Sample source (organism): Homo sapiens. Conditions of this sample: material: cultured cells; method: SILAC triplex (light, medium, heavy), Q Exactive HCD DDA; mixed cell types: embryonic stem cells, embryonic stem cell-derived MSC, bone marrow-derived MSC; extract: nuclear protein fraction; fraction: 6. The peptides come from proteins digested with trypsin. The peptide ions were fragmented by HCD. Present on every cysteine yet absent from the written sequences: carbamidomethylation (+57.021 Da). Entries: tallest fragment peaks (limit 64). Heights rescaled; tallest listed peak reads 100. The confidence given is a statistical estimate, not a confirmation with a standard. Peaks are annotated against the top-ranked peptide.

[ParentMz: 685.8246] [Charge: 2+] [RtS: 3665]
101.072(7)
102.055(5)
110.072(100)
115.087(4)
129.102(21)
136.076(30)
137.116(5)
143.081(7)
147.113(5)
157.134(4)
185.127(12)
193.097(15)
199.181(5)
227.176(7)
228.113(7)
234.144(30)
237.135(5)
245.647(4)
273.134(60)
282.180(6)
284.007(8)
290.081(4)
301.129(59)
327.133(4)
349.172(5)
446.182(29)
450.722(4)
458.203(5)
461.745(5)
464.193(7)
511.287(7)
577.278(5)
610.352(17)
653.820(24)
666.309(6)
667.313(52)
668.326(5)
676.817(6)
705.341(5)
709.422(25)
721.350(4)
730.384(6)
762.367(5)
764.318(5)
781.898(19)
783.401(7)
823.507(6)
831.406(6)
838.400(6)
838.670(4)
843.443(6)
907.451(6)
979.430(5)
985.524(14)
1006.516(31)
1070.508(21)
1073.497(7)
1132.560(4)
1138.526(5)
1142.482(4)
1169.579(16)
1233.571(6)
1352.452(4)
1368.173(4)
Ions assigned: y1 +K = 147.113, y2 +S = 234.144, y3 +D = 349.172, y6 +GM[+15.9949]I = 666.309, y8 +LQ = 907.451, y9 +Y = 1070.508, y10 +Y = 1233.571, b2 +HY = 301.129, b3 +Y = 464.193, b4 +L = 577.278, b5 +Q = 705.341, b6 +G = 762.367, y1-18 = 129.102, y9-64 = 1006.516, y10-64 = 1169.579, b3-18 = 446.182, a2 = 273.134, parent-64(2+) = 653.820, parent-18(2+) = 676.817, internal YY = 327.133, imm Q = 101.072, imm H = 110.072, imm Y = 136.076
Hits: {"HYYLQGM[+15.9949]IDSK": "99%"}
Mods: oxidation on M7 | Calculated mass: 1369.6336 Da | Matched intensity: 59% | Precursor neutral mass: 1369.635 Da | Order not fixed by the main ion series: M7-I8